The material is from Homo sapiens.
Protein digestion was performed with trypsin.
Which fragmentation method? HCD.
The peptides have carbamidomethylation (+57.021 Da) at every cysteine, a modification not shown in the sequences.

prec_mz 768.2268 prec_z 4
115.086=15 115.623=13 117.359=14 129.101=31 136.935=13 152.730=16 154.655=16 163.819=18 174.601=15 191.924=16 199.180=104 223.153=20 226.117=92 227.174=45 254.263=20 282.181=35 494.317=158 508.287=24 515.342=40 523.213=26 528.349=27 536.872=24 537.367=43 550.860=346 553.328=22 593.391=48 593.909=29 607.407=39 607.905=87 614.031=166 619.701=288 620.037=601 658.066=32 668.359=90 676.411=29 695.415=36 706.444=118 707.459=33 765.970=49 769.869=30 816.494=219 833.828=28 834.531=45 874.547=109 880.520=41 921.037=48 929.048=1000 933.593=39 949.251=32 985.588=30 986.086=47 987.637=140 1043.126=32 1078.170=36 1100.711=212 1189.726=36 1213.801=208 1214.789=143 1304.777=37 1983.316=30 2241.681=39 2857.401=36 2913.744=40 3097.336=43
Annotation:
m/z 508.287: y(4)+
m/z 834.531: y(7)+ +KVV
m/z 933.593: y(8)+ +V
m/z 1189.726: y(10)+ +QK
m/z 1304.777: y(11)+ +D
m/z 765.970: y(13)++ +LL
m/z 816.494: y(14)++ +T
m/z 880.520: y(15)++ +Q
m/z 929.048: y(16)++ +P
m/z 619.701: y(16)+++
m/z 985.588: y(17)++ +L
m/z 227.174: b(2)+ +LL
m/z 987.637: b(9)+
m/z 494.317: b(9)++
m/z 1100.711: b(10)+ +L
m/z 550.860: b(10)++
m/z 1213.801: b(11)+ +L
m/z 607.407: b(11)++
m/z 874.547: b(16)-H2O++
m/z 199.180: a(2)+
m/z 226.117: int. PQ
m/z 282.181: int. PLA
m/z 668.359: int. PQTLLD
m/z 620.037: y(16)+++ isotope
m/z 986.086: y(17)++ isotope
Interpretation: LLKTHLPLALLPQTLLDQKVKVVYVAR 0.90
Mods: none